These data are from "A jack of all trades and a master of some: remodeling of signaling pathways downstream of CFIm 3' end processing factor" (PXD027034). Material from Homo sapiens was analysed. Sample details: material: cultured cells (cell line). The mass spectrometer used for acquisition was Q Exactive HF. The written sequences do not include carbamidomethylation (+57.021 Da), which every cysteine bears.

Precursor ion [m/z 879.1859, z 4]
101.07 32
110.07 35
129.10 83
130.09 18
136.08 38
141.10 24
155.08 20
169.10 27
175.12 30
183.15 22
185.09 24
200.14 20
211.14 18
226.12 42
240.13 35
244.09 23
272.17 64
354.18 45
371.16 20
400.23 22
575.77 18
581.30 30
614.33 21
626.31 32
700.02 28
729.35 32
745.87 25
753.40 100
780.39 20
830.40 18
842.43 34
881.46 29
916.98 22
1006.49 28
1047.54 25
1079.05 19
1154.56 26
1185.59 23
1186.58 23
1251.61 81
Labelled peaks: no assignments
Sequences that fit: unassigned
Precursor neutral mass: 3512.714 Da